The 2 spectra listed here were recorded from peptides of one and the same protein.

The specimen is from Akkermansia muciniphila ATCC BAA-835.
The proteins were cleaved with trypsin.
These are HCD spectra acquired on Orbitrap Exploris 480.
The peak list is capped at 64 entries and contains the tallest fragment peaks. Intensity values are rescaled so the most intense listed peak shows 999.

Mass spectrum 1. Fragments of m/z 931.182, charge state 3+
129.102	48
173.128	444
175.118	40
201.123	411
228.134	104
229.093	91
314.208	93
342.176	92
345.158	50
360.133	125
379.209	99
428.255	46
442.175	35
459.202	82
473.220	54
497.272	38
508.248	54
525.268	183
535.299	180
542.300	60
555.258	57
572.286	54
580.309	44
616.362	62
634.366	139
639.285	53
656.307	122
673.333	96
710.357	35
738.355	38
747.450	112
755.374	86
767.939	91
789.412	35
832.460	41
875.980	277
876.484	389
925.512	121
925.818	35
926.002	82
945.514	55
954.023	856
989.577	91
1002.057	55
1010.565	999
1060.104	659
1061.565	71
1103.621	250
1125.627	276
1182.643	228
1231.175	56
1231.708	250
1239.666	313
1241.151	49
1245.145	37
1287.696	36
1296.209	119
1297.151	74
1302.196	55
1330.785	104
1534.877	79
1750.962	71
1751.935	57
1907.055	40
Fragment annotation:
- y1 +R, 175.118
- y3 +GF, 379.209
- y5 +GV, 535.299
- y6 +V, 634.366
- y7 +I, 747.450
- y8 +E, 876.484
- y9 +L, 989.577
- y10 +N, 1103.621
- y11 +K, 1231.708
- y11++, 616.362
- y12 +V, 1330.785
- y14 +GF, 1534.877
- y14++, 767.939
- y15++ +E, 832.460
- y16 +S, 1750.962
- y16++, 875.980
- y17++ +V, 925.512
- y18 +G, 1907.055
- y18++, 954.023
- y19++ +I, 1010.565
- y20++ +V, 1060.104
- y21++ +M, 1125.627
- y22++ +N, 1182.643
- y23++ +N, 1239.666
- y24++ +L, 1296.209
- b2 +SL, 201.123
- b3 +L, 314.208
- b4 +N, 428.255
- b5 +N, 542.300
- b6 +M, 673.333
- y18-NH3++, 945.514
- y19-NH3++, 1002.057
- y24-NH3++, 1287.696
- b5-NH3, 525.268
- b6-NH3, 656.307
- b7-NH3, 755.374
- a2, 173.128
- internal-LN, 228.134
- internal-NN, 229.093
- internal-LNN, 342.176
- internal-NMV, 345.158
- internal-NNM, 360.133
- internal-NNMV, 459.202
- internal-LNNM, 473.220
Peptide matches:
1. SLLNNMVIGVSEGFVKNLEIVGVGFR | 99%

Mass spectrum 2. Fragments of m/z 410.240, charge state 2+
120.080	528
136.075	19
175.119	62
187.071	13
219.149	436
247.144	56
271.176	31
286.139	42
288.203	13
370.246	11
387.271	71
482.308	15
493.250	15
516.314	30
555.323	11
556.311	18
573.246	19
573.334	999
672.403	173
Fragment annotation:
- y1 +R, 175.119
- y2 +I, 288.203
- y3 +V, 387.271
- y4 +E, 516.314
- y5 +G, 573.334
- y6 +V, 672.403
- b2 +FV, 247.144
- y2-NH3, 271.176
- y3-NH3, 370.246
- y5-H2O, 555.323
- y5-NH3, 556.311
- a2, 219.149
- internal-GE, 187.071
- internal-VGE, 286.139
- immonium F, 120.080
Peptide matches:
1. FVGEVIR | 99%

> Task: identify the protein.
Large ribosomal subunit protein uL6 (rplF, B2UQM5).

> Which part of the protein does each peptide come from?
SLLNNMVIGVSEGFVKNLEIVGVGFR (70-95), FVGEVIR (164-170).

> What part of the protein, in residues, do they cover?
That is 33 of 179 residues, so 18%.